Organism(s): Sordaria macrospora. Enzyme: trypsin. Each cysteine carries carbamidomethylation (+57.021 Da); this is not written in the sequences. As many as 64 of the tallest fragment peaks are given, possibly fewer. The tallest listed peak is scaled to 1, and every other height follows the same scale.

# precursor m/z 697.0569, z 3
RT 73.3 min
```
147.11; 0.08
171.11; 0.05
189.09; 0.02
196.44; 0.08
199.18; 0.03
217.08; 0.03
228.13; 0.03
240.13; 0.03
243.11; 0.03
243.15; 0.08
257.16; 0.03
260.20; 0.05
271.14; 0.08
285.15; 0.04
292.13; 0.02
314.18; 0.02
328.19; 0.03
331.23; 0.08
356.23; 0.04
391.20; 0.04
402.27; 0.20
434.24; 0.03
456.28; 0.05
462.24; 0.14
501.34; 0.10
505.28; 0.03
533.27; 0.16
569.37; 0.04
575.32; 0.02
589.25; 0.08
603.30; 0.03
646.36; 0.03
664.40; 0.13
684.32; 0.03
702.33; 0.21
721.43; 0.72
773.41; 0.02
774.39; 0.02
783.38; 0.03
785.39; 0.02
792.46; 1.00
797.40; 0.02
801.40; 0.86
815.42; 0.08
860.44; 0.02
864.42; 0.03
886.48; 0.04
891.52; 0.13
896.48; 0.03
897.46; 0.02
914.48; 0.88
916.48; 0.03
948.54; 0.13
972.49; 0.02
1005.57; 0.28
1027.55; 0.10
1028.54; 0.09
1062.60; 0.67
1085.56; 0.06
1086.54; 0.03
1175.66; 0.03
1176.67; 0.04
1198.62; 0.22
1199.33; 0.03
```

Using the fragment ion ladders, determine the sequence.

Precursor (3+) at m/z 697.0569: neutral mass 2088.149 Da.

y ladder, starting at 19.018 for water plus a proton, read from the C-terminus:
y2 260.20: +241.18 = maybe K + L/I; order not shown
y3 331.23: +71.03 = A
y4 402.27: +71.04 = A
y5 501.34: +99.07 = V
y6 664.40: +163.06 = Y
y7 721.43: +57.03 = G
y8 792.46: +71.03 = A
y9 891.52: +99.06 = V
y10 948.54: +57.02 = G
y11 1005.57: +57.03 = G
y12 1062.60: +57.03 = G
Step from the last y ion to MH+: 1026.56 = an unread stretch

We read the b series from the N-terminus, starting from a proton (1.007):
b2 217.08: +216.07 = maybe D + T, or E + S; order not shown
b ion 589.25: +372.17 = a gap consistent with W + W
b ion 702.33: +113.08 = L/I
b ion 801.40: +99.07 = V
b ion 914.48: +113.08 = L/I
b ion 1027.55: +113.07 = L/I
b ion 1198.62: +171.07 = maybe G + N; order not shown

Sequence with mass gaps: {216.07}{372.17}LVLLGGGVAGYVAA{241.18}. L is written for L/I.

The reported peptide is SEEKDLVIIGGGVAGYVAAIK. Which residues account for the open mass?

SE weighs 216.075, for the gap of 216.07.
EKD weighs 372.164, for the gap of 372.17.
IK weighs 241.179, for the gap of 241.18.
Peptide mass: 2088.147 Da (calculated).

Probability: 0.99
Fragment annotation: 171.11 = int(IG); 189.09 = a2; 217.08 = b2; 228.13 = int(IGG); 260.20 = y2; 271.14 = int(GGGV); 285.15 = int(IGGG); 292.13 = int(AGY); 328.19 = int(DLV); 331.23 = y3; 391.20 = int(VAGY); 402.27 = y4; 456.28 = int(KDLV); 501.34 = y5; 505.28 = b9-H2O²⁺; 589.25 = b5; 664.40 = y6; 684.32 = b6-H2O; 702.33 = b6; 721.43 = y7; 783.38 = b7-H2O; 792.46 = y8; 801.40 = b7; 886.48 = a8; 891.52 = y9; 896.48 = b8-H2O; 897.46 = b8-NH3; 914.48 = b8; 948.54 = y10; 1005.57 = y11; 1027.55 = b9; 1062.60 = y12; 1175.66 = y13; 1198.62 = b12